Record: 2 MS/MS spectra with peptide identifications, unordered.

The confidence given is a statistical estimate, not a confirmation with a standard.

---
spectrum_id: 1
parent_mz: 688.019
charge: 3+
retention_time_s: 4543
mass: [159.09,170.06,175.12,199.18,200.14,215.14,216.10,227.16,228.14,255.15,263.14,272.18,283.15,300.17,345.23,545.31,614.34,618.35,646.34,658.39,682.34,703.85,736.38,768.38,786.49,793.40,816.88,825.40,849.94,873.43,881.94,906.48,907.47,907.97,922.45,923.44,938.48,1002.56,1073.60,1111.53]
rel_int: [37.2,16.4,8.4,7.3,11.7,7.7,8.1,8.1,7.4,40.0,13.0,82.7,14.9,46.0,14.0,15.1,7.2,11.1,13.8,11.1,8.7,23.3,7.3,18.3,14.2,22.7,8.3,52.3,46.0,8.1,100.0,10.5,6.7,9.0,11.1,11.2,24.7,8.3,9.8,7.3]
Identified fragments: {"y(1)": 175.12, "y(3)": 345.23, "y(12) 2+": 646.34, "y(13) 2+": 703.85, "y(14) 2+": 768.38, "y(15) 2+": 825.40, "y(16) 2+": 881.94, "y(17) 2+": 938.48, "b(2)": 300.17, "y(15)-NH3 2+": 816.88, "y(16)-NH3 2+": 873.43, "a(2)": 272.18, "precursor-NH3 3+": 682.34, "int(LN)": 228.14, "Imm-W": 159.09}
Rank 1: WLLNEDAMATDKLSEGIR
Est. probability: 99%
Intensity explained: 57%

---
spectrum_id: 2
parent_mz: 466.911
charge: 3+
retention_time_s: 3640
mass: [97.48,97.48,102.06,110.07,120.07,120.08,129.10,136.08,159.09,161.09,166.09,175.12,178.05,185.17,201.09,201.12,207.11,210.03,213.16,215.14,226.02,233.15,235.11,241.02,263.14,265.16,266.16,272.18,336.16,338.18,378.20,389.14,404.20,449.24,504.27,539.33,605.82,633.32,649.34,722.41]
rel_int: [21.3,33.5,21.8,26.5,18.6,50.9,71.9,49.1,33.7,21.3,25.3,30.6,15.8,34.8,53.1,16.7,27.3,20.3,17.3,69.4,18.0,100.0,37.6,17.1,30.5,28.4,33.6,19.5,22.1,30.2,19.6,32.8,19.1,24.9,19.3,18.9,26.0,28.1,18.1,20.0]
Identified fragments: {"y(1)": 175.12, "y(9) 2+": 605.82, "y(10) 2+": 649.34, "y(8)-NH3 2+": 504.27, "a(2)": 161.09, "Imm-H": 110.07, "Imm-W": 159.09}
Rank 1: TSWQDLKDHLR
Est. probability: 90%
Intensity explained: 14%

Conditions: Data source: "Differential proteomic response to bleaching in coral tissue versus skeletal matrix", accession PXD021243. The study compares how the proteome of coral tissue and skeletal matrix of Montipora capitata responds to thermal bleaching. Colonies were split into clonal halves kept at ambient (about 25 °C) or raised (about 30 °C) temperature. The runs deposited here are skeletal matrix samples from non-bleached corals. Conditions of this sample: organism: Montipora capitata; material: skeletal matrix; treatment: non-bleached. Protease used: trypsin. Fragment spectra were generated by HCD and measured on Q Exactive.